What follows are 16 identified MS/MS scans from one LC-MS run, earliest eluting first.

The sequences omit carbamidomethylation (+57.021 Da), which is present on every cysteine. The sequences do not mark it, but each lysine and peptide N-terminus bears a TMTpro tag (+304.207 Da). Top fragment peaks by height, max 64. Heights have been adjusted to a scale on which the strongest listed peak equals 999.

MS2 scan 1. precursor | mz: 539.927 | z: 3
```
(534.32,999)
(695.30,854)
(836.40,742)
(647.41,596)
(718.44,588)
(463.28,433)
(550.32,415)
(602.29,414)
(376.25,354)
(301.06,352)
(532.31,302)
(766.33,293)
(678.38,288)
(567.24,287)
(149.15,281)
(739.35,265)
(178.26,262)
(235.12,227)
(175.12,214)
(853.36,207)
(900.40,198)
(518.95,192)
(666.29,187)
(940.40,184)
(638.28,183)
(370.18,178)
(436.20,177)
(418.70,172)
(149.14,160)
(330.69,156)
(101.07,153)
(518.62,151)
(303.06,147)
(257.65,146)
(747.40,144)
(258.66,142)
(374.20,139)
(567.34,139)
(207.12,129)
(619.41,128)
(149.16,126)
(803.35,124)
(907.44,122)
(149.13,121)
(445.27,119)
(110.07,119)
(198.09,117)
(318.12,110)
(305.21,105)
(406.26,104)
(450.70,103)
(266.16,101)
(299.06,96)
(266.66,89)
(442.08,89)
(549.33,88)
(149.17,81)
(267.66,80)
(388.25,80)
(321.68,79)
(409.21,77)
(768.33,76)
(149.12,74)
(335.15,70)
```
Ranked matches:
* ASSQSSAGAMTCR (firm, 99%)
Modifications: only the fixed ones; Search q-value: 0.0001
Peak assignments: 101.07: imm Q, 175.12: y1, 305.21: intact tag, 318.12: y2-17, 335.15: y2, 376.25: b1, 436.20: y3, 445.27: b2-18, 463.28: b2, 532.31: b3-18, 550.32: b3, 567.24: y4, 638.28: y5, 678.38: b4, 695.30: y6, 747.40: b5-18, 766.33: y7, 853.36: y8, 940.40: y9
Another precursor seems to contribute: TQLAPHSEQM[+15.9949]R [z=3] - 534.32: b2, 647.41: b3, 666.29: y5, 718.44: b4, 803.35: y6, 900.40: y7

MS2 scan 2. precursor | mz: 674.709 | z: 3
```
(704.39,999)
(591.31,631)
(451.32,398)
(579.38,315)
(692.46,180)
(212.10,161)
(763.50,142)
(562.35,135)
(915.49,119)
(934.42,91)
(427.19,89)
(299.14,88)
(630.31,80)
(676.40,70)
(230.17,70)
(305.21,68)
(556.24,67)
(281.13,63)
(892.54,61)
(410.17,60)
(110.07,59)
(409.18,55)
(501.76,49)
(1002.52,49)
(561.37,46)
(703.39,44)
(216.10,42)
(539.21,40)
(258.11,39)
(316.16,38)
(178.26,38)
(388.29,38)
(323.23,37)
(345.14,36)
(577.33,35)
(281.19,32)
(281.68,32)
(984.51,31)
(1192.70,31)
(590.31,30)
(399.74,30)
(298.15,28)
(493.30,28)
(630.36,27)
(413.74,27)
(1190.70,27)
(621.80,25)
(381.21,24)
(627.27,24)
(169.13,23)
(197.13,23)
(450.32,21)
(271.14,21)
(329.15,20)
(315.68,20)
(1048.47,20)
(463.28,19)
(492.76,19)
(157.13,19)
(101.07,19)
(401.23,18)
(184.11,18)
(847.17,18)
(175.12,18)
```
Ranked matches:
* GGGDLPNSQEALQK (firm, 99%)
Modifications: only the fixed ones; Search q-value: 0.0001
Peak assignments: 101.07: imm Q, 184.11: int. PN-28, 212.10: int. PN, 216.10: int. SQ, 258.11: int. QE, 281.13: int. PNS-18, 281.68: y2-17^2, 299.14: int. PNS, 305.21: intact tag, 329.15: int. QEA, 345.14: int. SQE, 427.19: int. PNSQ, 451.32: y1, 556.24: int. PNSQE, 561.37: y2-18, 562.35: y2-17, 579.38: y2, 591.31: b4, 627.27: int. PNSQEA, 676.40: a5, 692.46: y3, 704.39: b5, 763.50: y4, 892.54: y5, 915.49: b7, 984.51: b8-18, 1002.52: b8

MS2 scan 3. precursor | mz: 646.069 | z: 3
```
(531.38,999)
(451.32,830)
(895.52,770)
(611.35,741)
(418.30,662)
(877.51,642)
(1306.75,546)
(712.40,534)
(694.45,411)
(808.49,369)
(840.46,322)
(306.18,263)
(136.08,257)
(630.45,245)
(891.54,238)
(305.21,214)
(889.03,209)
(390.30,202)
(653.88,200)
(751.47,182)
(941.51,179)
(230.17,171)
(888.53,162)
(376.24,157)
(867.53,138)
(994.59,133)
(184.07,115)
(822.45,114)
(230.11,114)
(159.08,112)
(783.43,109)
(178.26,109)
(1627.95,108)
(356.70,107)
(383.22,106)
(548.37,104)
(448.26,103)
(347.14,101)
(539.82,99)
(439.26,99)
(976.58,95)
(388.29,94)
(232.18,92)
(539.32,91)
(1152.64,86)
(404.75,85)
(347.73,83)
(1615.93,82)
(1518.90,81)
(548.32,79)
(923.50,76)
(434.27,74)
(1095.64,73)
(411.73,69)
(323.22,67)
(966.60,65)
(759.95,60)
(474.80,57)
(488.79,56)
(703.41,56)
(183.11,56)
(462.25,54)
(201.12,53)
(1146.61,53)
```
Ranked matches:
* ILVPSTGYPRPK (good, 90%)
Modifications: only the fixed ones; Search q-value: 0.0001
Peak assignments: 136.08: imm Y, 305.21: intact tag, 390.30: a1, 418.30: b1, 451.32: y1, 531.38: b2, 548.37: y2, 630.45: b3, 653.88: y9^2, 703.41: y10^2, 759.95: y11^2, 1306.75: y9, 1518.90: y11
Another precursor seems to contribute: IIYGGSVTGATCK [z=3] - 611.35: y2, 694.45: b3, 712.40: y3, 751.47: b4, 783.43: y4, 808.49: b5, 840.46: y5, 895.52: b6, 941.51: y6, 994.59: b7, 1095.64: b8

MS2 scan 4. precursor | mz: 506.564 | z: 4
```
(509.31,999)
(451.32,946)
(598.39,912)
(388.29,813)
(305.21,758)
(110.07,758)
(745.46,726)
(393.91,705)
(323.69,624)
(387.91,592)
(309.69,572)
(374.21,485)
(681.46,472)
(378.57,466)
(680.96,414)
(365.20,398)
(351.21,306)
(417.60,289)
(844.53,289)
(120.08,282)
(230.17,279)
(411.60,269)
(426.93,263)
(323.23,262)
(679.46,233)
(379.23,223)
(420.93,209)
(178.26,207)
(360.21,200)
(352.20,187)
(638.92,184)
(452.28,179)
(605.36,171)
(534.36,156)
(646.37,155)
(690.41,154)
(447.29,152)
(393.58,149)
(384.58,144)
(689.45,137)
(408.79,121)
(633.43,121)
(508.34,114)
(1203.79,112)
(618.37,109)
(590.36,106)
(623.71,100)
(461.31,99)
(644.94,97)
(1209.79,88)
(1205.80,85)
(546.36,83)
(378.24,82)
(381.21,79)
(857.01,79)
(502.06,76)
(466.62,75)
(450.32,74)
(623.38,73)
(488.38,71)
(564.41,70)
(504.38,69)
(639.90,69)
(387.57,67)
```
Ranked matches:
* FGHTKVFFK (firm, 99%)
Modifications: only the fixed ones; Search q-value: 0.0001
Peak assignments: 110.07: imm H, 120.08: imm F, 305.21: intact tag, 323.69: b3^2, 365.20: b4-18^2, 374.21: b4^2, 393.91: b5^3, 426.93: b6^3, 451.32: y1, 452.28: b1, 502.06: precursor-18^4, 509.31: b2, 534.36: int. TK, 590.36: b5^2, 598.39: y2, 618.37: a3, 638.92: y5^2, 639.90: b6^2, 646.37: b3, 689.45: y6^2, 745.46: y3, 844.53: y4

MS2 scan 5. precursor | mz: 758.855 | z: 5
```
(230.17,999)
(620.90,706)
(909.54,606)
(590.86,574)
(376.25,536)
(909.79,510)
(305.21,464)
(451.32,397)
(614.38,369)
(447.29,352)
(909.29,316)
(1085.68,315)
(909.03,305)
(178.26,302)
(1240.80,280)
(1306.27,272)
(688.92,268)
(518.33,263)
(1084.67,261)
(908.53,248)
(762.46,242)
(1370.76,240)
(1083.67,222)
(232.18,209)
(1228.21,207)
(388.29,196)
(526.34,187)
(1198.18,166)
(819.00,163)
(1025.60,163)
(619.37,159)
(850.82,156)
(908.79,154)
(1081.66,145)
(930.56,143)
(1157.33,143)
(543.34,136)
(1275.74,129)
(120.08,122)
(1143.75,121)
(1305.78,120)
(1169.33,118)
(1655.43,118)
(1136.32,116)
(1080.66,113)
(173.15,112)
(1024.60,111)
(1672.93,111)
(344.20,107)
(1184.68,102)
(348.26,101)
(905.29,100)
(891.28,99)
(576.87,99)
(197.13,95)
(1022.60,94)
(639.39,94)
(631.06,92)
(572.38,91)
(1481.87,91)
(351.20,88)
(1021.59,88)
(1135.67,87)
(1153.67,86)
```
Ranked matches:
* AAATKEPVFIPRPGITYEPPKYK (firm, 99%)
Modifications: only the fixed ones; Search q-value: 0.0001
Peak assignments: 120.08: imm F, 305.21: intact tag, 344.20: int. PVF, 348.26: a1, 376.25: b1, 447.29: b2, 451.32: y1, 518.33: b3, 526.34: b5^2, 572.38: y4^2, 590.86: b6^2, 614.38: y2, 619.37: b4, 620.90: y5^2, 639.39: b7^2, 688.92: b8^2, 762.46: b9^2, 819.00: b10^2, 850.82: b18^3, 1240.80: y5, 1275.74: b18^2, 1305.78: y17^2, 1306.27: y17^2+i

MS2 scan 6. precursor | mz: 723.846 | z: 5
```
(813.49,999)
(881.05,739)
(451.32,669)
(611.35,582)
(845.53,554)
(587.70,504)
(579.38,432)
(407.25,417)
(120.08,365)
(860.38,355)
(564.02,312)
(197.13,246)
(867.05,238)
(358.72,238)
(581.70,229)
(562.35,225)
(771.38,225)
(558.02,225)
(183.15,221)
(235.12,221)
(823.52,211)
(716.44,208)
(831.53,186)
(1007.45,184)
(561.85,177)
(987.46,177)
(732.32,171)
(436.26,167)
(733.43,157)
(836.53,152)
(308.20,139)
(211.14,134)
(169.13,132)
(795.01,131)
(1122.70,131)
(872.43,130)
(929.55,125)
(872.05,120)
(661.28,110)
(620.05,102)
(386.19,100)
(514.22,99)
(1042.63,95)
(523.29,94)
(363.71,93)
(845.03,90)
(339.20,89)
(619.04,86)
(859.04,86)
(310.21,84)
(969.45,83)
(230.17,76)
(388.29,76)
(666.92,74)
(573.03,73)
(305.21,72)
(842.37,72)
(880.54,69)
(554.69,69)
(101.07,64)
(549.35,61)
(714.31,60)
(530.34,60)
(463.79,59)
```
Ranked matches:
* SKRPIPISTTAPPIQSPLPVIPHQK (good, 90%)
Modifications: only the fixed ones; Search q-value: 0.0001
Peak assignments: 101.07: imm Q, 169.13: int. PV-28, 183.15: int. PI-28, 197.13: int. PV, 211.14: int. PI, 235.12: int. PH, 305.21: intact tag, 308.20: int. PIP, 310.21: int. LPV, 339.20: int. PIQ, 358.72: y3^2, 407.25: y4^2, 436.26: int. PPIQ, 451.32: y1, 463.79: y5^2, 523.29: int. PPIQS, 530.34: b9^3, 561.85: y7^2, 562.35: y2-17, 564.02: b10^3, 579.38: y2, 587.70: b11^3, 619.04: y14^3, 620.05: b12^3, 666.92: y9^2, 716.44: y3, 795.01: b9^2, 813.49: y4, 836.53: b10-18^2, 845.53: b10^2, 872.05: b11-18^2, 881.05: b11^2, 1122.70: y7

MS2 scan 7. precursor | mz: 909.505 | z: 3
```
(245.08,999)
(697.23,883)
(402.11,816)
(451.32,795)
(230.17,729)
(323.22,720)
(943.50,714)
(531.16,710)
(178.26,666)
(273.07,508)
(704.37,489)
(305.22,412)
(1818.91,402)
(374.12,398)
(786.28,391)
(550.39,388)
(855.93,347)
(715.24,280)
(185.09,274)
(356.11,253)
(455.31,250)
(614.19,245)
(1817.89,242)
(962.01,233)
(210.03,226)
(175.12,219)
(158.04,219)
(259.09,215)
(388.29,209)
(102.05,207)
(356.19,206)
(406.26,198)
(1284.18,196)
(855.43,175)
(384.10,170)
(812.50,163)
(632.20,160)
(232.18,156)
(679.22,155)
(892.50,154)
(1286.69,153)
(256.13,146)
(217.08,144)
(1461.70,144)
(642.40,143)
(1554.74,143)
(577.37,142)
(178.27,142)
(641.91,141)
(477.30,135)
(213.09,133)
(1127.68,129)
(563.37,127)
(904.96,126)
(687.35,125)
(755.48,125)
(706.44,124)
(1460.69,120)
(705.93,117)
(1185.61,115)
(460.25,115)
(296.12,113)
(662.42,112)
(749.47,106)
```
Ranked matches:
* TAKPFLGSMNQPAAPFSPTR (firm, 99%)
Modifications: only the fixed ones; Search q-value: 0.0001
Peak assignments: 175.12: y1, 305.22: intact tag, 356.19: y3-17, 406.26: b1, 455.31: b3^2, 460.25: y4, 477.30: b2, 577.37: b5^2, 662.42: b7^2, 687.35: y6-17, 704.37: y6, 705.93: b8^2, 706.44: b8^2+i, 892.50: b11^2, 943.50: y9, 1185.61: y11, 1460.69: y14, 1461.70: y14+i, 1817.89: y17, 1818.91: y17+i

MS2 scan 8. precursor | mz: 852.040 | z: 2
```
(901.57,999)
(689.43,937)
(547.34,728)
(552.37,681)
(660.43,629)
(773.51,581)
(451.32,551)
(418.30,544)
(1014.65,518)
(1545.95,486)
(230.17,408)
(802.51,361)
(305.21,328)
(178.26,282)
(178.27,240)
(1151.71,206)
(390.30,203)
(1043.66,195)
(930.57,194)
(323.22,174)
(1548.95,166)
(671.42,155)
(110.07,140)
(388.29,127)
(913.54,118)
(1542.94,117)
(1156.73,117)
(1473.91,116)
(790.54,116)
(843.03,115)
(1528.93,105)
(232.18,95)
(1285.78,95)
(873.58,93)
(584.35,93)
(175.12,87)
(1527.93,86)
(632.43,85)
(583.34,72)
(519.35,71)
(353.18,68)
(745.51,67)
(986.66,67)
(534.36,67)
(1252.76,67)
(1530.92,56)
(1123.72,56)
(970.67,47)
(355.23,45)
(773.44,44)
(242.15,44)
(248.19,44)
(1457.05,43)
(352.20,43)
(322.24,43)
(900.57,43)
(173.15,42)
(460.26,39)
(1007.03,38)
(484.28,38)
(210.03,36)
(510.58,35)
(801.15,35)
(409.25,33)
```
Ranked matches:
* LEILQIHTK (firm, 99%)
Modifications: only the fixed ones; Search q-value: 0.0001
Peak assignments: 110.07: imm H, 242.15: int. LQ, 305.21: intact tag, 352.20: int. IHT, 355.23: int. ILQ, 390.30: a1, 418.30: b1, 451.32: y1, 484.28: int. EILQ, 519.35: a2, 534.36: y2-18, 547.34: b2, 552.37: y2, 632.43: a3, 660.43: b3, 671.42: y3-18, 689.43: y3, 745.51: a4, 773.51: b4, 802.51: y4, 843.03: precursor-18^2, 873.58: a5, 901.57: b5, 913.54: y5-17, 930.57: y5, 986.66: a6, 1014.65: b6, 1043.66: y6, 1123.72: a7, 1151.71: b7, 1156.73: y7, 1252.76: b8, 1285.78: y8

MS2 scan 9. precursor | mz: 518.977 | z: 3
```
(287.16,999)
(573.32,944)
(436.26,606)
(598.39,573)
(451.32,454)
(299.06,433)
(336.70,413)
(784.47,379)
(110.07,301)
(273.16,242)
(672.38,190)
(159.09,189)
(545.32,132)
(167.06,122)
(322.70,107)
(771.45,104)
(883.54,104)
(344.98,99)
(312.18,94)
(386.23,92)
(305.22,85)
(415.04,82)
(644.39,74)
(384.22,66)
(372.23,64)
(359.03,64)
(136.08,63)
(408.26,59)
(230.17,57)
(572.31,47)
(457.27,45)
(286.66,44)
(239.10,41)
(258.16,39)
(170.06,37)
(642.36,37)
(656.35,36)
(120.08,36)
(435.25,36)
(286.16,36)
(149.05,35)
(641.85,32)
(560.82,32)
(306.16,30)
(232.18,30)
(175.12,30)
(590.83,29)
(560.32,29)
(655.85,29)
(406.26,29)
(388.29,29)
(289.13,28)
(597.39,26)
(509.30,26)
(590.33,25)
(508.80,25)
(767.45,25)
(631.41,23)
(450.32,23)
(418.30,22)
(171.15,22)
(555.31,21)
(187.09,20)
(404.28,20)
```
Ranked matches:
* MHVVWFK (firm, 99%)
Modifications: only the fixed ones; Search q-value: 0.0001
Peak assignments: 110.07: imm H, 120.08: imm F, 159.09: imm W, 258.16: int. VW-28, 286.16: int. VW, 287.16: b2^2, 305.22: intact tag, 336.70: b3^2, 384.22: y3-17^2, 386.23: b4^2, 408.26: a1, 436.26: b1, 451.32: y1, 545.32: a2, 555.31: b2-18, 573.32: b2, 598.39: y2, 644.39: a3, 672.38: b3, 767.45: y3-17, 771.45: b4, 784.47: y3, 883.54: y4

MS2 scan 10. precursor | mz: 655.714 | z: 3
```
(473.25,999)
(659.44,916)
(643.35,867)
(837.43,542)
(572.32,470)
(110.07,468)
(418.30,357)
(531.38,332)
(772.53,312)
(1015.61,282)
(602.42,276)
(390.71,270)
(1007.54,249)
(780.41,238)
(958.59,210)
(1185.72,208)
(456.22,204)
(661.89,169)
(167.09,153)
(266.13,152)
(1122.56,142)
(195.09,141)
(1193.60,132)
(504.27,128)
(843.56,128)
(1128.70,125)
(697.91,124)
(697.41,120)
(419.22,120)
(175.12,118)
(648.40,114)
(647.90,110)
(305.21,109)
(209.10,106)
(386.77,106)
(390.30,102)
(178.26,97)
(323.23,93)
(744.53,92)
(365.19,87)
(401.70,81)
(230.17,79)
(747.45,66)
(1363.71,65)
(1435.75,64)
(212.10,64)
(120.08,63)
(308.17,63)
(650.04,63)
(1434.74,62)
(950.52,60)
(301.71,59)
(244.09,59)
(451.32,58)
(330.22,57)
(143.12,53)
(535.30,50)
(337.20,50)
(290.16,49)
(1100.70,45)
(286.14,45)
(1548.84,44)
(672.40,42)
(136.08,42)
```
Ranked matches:
* LLAGLADGLGHAVPNSR (firm, 99%)
Modifications: only the fixed ones; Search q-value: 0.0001
Peak assignments: 110.07: imm H, 167.09: int. GH-28, 175.12: y1, 195.09: int. GH, 209.10: int. HA, 212.10: int. PN, 244.09: int. ADG, 266.13: int. GHA, 286.14: int. DGL, 305.21: intact tag, 308.17: int. LGH, 365.19: int. GLGH, 390.30: a1, 390.71: y7^2, 418.30: b1, 419.22: y8^2, 456.22: y4-17, 473.25: y4, 504.27: y10^2, 531.38: b2, 572.32: y5, 602.42: b3, 643.35: y6, 650.04: precursor-17^3, 659.44: b4, 661.89: b11^2, 697.41: b12^2, 697.91: b12^2+i, 744.53: a5, 772.53: b5, 780.41: y7, 837.43: y8, 843.56: b6, 950.52: y9, 958.59: b7, 1007.54: y10, 1015.61: b8, 1100.70: a9, 1122.56: y11, 1128.70: b9, 1185.72: b10, 1193.60: y12, 1363.71: y14, 1434.74: y15, 1435.75: y15+i

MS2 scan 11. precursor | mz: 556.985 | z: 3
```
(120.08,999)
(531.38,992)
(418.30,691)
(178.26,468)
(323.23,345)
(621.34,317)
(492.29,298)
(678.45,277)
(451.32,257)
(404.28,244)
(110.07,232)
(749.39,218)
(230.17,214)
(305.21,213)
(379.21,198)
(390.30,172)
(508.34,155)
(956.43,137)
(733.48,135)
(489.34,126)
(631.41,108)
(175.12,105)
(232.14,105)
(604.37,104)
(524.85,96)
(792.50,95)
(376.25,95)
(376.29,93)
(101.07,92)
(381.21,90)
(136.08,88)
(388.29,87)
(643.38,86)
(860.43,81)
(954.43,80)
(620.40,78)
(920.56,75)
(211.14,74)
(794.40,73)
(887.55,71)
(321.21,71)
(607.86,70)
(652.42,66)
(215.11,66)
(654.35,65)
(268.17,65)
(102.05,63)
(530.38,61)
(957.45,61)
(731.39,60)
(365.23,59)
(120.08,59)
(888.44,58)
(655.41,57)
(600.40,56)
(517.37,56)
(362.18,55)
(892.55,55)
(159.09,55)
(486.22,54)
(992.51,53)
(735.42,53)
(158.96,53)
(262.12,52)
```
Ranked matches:
* ILFNQQELFGR (firm, 99%)
Modifications: only the fixed ones; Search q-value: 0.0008
Peak assignments: 101.07: imm Q, 102.05: imm E, 120.08: imm F, 175.12: y1, 215.11: y2-17, 232.14: y2, 262.12: int. FN, 305.21: intact tag, 362.18: y3-17, 379.21: y3, 390.30: a1, 418.30: b1, 492.29: y4, 531.38: b2, 621.34: y5, 678.45: b3, 731.39: y6-18, 749.39: y6, 792.50: b4, 860.43: y7-17, 920.56: b5

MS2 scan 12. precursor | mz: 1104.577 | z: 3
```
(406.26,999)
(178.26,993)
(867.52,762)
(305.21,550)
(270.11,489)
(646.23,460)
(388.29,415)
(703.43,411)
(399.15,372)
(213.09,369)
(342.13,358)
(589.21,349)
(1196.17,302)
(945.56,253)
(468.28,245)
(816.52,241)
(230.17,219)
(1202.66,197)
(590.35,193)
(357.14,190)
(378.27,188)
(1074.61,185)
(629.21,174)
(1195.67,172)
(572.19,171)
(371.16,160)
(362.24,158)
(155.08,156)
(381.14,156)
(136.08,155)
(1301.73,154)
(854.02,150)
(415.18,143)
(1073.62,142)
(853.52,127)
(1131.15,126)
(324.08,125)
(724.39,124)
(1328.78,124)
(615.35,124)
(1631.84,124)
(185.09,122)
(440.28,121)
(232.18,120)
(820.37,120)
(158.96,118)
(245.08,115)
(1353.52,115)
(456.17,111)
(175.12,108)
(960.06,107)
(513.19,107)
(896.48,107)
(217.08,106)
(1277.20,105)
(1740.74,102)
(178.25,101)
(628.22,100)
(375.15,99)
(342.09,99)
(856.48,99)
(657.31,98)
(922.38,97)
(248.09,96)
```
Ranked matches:
* TPSLLEQEVKPSTELEYLGPDEND (firm, 99%)
Modifications: only the fixed ones; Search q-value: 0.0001
Peak assignments: 136.08: imm Y, 155.08: int. GP, 185.09: int. PS, 213.09: int. PD, 217.08: int. DE-28, 245.08: int. DE, 248.09: y2, 270.11: int. GPD, 305.21: intact tag, 342.13: int. PDE, 378.27: a1, 399.15: int. GPDE, 406.26: b1, 415.18: int. PSTE, 456.17: int. PDEN, 572.19: y5-17, 589.21: y5, 590.35: b3, 628.22: y6-18, 629.21: y6-17, 646.23: y6, 657.31: int. PSTELE, 703.43: b4, 816.52: b5, 867.52: b10^2, 922.38: y8, 945.56: b6, 1073.62: b7, 1074.61: b14^2, 1131.15: b15^2, 1195.67: b16^2, 1196.17: b16^2+i, 1202.66: b8, 1277.20: b17^2, 1301.73: b9

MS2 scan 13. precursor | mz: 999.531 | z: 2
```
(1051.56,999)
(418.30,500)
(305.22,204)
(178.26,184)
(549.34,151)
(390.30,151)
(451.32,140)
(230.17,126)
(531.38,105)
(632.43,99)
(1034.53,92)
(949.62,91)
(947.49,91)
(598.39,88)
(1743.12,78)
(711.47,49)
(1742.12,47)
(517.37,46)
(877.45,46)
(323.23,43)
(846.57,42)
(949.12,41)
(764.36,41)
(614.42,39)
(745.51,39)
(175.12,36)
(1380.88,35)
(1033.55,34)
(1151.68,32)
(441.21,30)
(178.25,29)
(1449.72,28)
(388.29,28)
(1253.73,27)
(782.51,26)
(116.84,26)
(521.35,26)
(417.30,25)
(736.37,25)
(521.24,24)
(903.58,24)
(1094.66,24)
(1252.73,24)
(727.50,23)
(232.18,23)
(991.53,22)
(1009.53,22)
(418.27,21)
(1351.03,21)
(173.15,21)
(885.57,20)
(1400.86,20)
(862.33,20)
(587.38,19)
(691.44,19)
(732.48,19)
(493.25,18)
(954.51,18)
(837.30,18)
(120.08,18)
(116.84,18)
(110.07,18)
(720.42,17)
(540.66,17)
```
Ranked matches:
* LMPWDPPYYSGVIR (good, 90%)
Modifications: only the fixed ones; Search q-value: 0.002
Peak assignments: 175.12: y1, 305.22: intact tag, 390.30: a1, 418.30: b1, 521.24: int. PPYY, 521.35: a2, 549.34: b2, 947.49: b5, 954.51: y8, 1033.55: y9-18, 1034.53: y9-17, 1051.56: y9, 1449.72: y12
Another precursor seems to contribute: IITLTGPTNAIFK [z=2] - 451.32: y1, 531.38: b2, 598.39: y2, 632.43: b3, 711.47: y3, 745.51: b4, 782.51: y4, 846.57: b5, 903.58: b6, 1094.66: y7, 1151.68: y8, 1252.73: y9

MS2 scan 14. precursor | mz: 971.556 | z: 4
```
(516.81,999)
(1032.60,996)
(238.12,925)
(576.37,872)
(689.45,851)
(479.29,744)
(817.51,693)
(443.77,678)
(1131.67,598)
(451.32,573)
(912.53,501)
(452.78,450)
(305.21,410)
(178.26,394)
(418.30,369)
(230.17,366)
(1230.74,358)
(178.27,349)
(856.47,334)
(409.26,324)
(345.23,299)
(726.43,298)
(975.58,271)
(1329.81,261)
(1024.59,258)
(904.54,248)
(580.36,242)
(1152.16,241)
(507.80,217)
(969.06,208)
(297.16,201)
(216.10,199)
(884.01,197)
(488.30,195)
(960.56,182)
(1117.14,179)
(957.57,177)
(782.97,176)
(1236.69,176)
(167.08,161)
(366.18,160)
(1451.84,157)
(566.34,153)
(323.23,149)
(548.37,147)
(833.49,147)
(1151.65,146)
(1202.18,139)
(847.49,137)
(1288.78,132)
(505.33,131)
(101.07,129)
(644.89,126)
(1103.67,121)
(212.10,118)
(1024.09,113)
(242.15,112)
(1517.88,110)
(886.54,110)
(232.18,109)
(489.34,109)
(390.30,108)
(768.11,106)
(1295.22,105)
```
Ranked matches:
* ISALQSAGVVVSM[+15.9949]SPAQLGTTIYKEFEK (good, 90%)
Modifications: oxidation on M13; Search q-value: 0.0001
Peak assignments: 101.07: imm Q, 216.10: int. QS, 242.15: int. LQ, 297.16: int. PAQ, 305.21: intact tag, 390.30: a1, 418.30: b1, 451.32: y1, 505.33: b2, 548.37: a3, 576.37: b3, 580.36: y2, 644.89: y5^2, 689.45: b4, 726.43: y6^2, 782.97: y7^2, 817.51: b5, 833.49: y8^2, 856.47: y4, 884.01: y9^2, 886.54: b6-18, 904.54: b6, 912.53: y10^2, 957.57: b7-18, 969.06: y11^2, 975.58: b7, 1024.09: y12-18^2, 1024.59: y12-17^2, 1032.60: b8, 1103.67: a9, 1117.14: y14^2, 1131.67: b9, 1151.65: y15-18^2, 1152.16: y15-18^2+i, 1230.74: b10, 1288.78: y5, 1329.81: b11, 1451.84: y6

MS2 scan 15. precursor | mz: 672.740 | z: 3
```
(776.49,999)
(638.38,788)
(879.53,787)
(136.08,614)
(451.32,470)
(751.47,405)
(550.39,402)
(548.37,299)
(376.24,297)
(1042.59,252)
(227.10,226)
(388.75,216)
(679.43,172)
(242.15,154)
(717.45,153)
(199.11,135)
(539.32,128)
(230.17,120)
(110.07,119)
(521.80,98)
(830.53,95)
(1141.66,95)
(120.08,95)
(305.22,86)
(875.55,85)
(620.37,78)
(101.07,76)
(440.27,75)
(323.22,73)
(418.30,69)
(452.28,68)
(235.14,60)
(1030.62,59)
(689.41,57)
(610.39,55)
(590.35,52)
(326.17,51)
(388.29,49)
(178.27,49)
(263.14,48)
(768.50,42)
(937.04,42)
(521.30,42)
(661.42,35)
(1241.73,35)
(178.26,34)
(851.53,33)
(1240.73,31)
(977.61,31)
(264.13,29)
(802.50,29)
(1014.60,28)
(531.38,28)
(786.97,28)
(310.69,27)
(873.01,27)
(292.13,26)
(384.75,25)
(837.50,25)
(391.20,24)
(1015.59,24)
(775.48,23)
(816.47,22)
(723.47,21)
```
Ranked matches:
* FSVLQYVVPEVK (firm, 99%)
Modifications: only the fixed ones; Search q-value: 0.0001
Peak assignments: 101.07: imm Q, 120.08: imm F, 136.08: imm Y, 199.11: int. PE-28, 227.10: int. PE, 235.14: int. YV-28, 242.15: int. LQ, 263.14: int. YV, 264.13: int. QY-28, 292.13: int. QY, 305.22: intact tag, 326.17: int. VPE, 388.75: y4^2, 391.20: int. QYV, 451.32: y1, 452.28: b1, 521.30: b2-18, 539.32: b2, 550.39: y2, 610.39: a3, 620.37: b3-18, 638.38: b3, 661.42: y3-18, 679.43: y3, 723.47: a4, 751.47: b4, 776.49: y4, 851.53: a5, 875.55: y5, 879.53: b5, 1014.60: a6, 1042.59: b6, 1141.66: b7, 1240.73: b8, 1241.73: b8+i

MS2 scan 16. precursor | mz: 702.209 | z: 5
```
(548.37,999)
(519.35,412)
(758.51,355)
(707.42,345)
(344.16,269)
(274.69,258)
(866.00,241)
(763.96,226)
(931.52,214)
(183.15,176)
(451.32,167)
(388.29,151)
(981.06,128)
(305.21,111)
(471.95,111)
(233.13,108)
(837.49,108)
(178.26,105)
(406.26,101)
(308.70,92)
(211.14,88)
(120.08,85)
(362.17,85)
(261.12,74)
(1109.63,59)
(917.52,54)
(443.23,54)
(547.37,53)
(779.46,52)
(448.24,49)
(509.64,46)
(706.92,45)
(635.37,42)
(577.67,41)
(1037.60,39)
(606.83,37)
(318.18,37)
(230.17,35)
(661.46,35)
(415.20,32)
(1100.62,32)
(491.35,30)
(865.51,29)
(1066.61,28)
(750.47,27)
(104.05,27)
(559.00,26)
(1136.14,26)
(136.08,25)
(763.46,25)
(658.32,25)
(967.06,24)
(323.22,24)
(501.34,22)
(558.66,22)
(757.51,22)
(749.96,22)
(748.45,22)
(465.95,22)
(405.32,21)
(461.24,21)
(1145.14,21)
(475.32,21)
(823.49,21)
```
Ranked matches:
* TIPYSDKLFGMVLGSAPYTVPLPK (firm, 99%)
Modifications: only the fixed ones; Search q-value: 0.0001
Peak assignments: 104.05: imm M, 120.08: imm F, 136.08: imm Y, 183.15: int. IP-28, 211.14: int. IP, 233.13: int. PY-28, 261.12: int. PY, 274.69: y2^2, 305.21: intact tag, 318.18: int. LFG, 344.16: int. PYT-18, 362.17: int. PYT, 406.26: b1, 451.32: y1, 461.24: int. IPYS, 491.35: a2, 501.34: b2-18, 519.35: b2, 548.37: y2, 635.37: int. SDK, 661.46: y3, 707.42: b7^2, 748.45: int. SDKL, 758.51: y4, 763.96: b8^2, 779.46: b4, 823.49: y13^2, 837.49: b9^2, 866.00: b10^2, 917.52: y15^2, 931.52: b11^2, 981.06: b12^2, 1037.60: b13^2, 1100.62: b15-18^2, 1109.63: b15^2, 1136.14: b16-18^2, 1145.14: b16^2

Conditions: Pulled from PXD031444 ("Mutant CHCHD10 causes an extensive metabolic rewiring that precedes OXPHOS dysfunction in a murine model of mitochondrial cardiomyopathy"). Source species: Mus musculus. The proteins were cleaved with trypsin. Which instrument and fragmentation? Orbitrap Fusion Lumos and HCD.